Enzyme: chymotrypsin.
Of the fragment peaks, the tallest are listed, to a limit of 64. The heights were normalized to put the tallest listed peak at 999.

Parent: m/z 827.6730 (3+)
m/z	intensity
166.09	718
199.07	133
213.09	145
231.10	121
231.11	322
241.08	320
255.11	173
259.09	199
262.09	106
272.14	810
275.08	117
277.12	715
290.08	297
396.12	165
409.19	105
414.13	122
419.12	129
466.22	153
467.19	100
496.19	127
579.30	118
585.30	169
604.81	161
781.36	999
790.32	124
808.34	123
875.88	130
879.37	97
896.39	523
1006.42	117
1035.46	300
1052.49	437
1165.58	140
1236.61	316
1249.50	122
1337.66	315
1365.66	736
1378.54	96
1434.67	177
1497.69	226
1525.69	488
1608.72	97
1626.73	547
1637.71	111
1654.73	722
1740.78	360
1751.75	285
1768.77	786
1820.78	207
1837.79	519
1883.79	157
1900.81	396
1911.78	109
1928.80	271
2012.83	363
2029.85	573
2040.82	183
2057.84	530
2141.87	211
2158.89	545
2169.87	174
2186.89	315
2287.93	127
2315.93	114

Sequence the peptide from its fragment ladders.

The 3+ precursor ion, m/z 827.6730, has neutral mass 2479.997 Da.

b series read N-terminus first; origin at a proton (1.007):
b2 272.14: +271.13 = a gap that fits D + R (order open)
b3 409.19: +137.05 = H
b4 466.22: +57.03 = G
b5 579.30: +113.08 = L/I
b7 781.36: +202.06 = a gap that fits A + M, or D + S (order open)
b8 896.39: +115.03 = D
b9 1052.49: +156.10 = R
b10 1165.58: +113.09 = L/I
b11 1236.61: +71.03 = A
b12 1365.66: +129.05 = E
b13 1525.69: +160.03 = C(+57.02)
b14 1654.73: +129.04 = E
b15 1768.77: +114.04 = N
b16 1928.80: +160.03 = C(+57.02)
b17 2057.84: +129.04 = E
b18 2186.89: +129.05 = E
b19 2315.93: +129.04 = E
Taking water and the last b ion from MH+ leaves 147.06 = F

So far the sequence reads [gap 271.13]HGL[gap 202.06]DRLAEC(cam)ENC(cam)EEEF, with masses in place of the unread parts. L stands for leucine or isoleucine, which have the same mass.

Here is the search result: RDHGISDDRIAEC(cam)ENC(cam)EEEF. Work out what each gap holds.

The gap of 271.13 is RD, calculated 271.128.
The gap of 202.06 is SD, calculated 202.059.
Whole peptide: calculated 2479.997 Da, measured 2479.997.

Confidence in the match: confident
Ion assignments:
y1: 166.09
b2: 272.14
b3: 409.19
b4: 466.22
b5: 579.30
b7: 781.36
b8: 896.39
b9: 1052.49
b10: 1165.58
b11: 1236.61
b12: 1365.66
b13: 1525.69
b14: 1654.73
b15: 1768.77
b16: 1928.80
b17: 2057.84
b18: 2186.89
b19: 2315.93
y2-H2O: 277.12
b2-NH3: 255.11
b8-NH3: 879.37
b9-NH3: 1035.46
b14-NH3: 1637.71
b15-NH3: 1751.75
b15-H2O(2+): 875.88
b16-NH3: 1911.78
b17-NH3: 2040.82
b18-NH3: 2169.87
a12: 1337.66
a13: 1497.69
a14: 1626.73
a15: 1740.78
a16: 1900.81
a17: 2029.85
a18: 2158.89
a19: 2287.93
EE-CO internal: 231.10
EE-H2O internal: 241.08
EE internal: 259.09
EC(cam)-CO internal: 262.09
NC(cam) internal: 275.08
EC(cam) internal: 290.08
EC(cam)E internal: 419.12